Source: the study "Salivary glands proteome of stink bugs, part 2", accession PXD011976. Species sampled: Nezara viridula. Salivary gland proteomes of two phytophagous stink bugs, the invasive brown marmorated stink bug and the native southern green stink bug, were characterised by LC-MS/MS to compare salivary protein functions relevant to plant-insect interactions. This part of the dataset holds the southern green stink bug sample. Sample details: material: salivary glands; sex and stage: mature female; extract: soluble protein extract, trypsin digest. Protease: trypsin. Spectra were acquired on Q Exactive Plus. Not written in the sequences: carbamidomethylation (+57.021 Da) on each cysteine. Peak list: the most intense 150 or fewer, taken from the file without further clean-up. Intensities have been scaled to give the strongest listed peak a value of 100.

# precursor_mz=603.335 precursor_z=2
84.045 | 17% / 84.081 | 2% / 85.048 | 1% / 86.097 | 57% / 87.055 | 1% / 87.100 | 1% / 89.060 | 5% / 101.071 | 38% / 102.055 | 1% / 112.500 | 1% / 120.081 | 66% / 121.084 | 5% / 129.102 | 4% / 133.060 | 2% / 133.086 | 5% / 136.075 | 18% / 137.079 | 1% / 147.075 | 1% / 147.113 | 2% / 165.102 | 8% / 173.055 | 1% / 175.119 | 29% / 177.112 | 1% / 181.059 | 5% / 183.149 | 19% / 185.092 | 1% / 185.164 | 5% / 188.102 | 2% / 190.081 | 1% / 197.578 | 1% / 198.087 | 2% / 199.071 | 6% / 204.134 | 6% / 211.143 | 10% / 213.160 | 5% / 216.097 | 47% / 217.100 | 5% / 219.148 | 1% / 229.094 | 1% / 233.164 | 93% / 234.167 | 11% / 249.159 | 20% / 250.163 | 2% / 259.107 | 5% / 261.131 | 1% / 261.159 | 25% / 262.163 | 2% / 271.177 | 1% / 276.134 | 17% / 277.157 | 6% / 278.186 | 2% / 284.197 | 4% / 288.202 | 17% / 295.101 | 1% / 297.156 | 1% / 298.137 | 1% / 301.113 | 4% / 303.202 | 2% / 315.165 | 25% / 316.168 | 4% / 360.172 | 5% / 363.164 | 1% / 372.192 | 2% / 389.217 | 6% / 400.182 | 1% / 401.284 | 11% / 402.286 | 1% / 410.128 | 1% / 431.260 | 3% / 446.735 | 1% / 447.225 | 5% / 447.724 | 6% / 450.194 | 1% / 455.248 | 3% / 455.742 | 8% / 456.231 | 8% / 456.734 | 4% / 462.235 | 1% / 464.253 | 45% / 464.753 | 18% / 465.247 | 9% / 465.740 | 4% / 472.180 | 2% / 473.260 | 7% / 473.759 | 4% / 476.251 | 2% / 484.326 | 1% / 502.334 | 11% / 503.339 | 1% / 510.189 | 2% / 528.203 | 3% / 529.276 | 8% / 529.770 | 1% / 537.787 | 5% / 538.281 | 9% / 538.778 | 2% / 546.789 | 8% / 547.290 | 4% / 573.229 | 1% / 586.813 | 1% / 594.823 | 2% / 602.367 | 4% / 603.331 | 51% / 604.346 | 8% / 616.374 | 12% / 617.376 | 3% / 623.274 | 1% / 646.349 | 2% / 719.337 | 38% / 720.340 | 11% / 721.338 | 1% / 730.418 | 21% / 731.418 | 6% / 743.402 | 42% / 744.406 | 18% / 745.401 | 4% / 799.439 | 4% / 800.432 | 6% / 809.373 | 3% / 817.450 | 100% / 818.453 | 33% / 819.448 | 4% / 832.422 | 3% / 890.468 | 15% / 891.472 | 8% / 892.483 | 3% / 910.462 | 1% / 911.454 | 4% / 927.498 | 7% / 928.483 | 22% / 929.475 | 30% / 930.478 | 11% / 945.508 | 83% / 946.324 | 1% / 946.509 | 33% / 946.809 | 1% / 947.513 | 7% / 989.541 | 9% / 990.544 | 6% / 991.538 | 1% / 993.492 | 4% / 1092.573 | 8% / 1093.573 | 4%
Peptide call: LFQSNNTLLR
Probability correct: 99%
Mods: none; Calculated mass: 1204.6564 Da; Cleavages seen: 9 of 9; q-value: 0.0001; Source protein: Coatomer subunit gamma (NEZAVI_LOCUS12748, A0A9P0HLX3); Order not shown by the fragments: none
Peaks accounted for:
imm Q-NH3	84.045
imm Q-NH3 13C	85.048
imm L/I	86.097
imm N	87.055
imm L/I 13C	87.100
imm Q	101.071
imm F	120.081
imm F 13C	121.084
y(1)+	175.119
internal QS-CO	188.102
internal QS-H2O	198.087
internal QS	216.097
internal QS 13C	217.100
internal NN	229.094
a(2)+	233.164
a(2)+ 13C	234.167
b(2)+	261.159
b(2)+ 13C	262.163
y(2)-NH3+	271.177
internal FQ	276.134
y(2)+	288.202
internal FQS	363.164
b(3)-NH3+	372.192
b(3)+	389.217
y(3)+	401.284
y(3)+ 13C	402.286
y(8)-H2O++	464.253
y(8)-H2O++ 13C	464.753
y(8)++	473.260
y(8)++ 13C	473.759
b(4)+	476.251
y(4)-H2O+	484.326
y(4)+	502.334
y(4)+ 13C	503.339
y(9)-H2O++	537.787
y(9)-NH3++	538.281
y(9)-NH3++ 13C	538.778
y(9)++	546.789
y(9)++ 13C	547.290
parent-NH3++	594.823
parent++	603.331
y(5)+	616.374
y(5)+ 13C	617.376
y(6)+	730.418
y(6)+ 13C	731.418
y(7)-H2O+	799.439
y(7)-NH3+	800.432
y(7)+	817.450
y(7)+ 13C	818.453
y(8)-H2O+	927.498
y(8)-NH3+	928.483
y(8)+	945.508
y(8)+ 13C	946.509
y(8)+ 13C2	947.513
y(9)+	1092.573
y(9)+ 13C	1093.573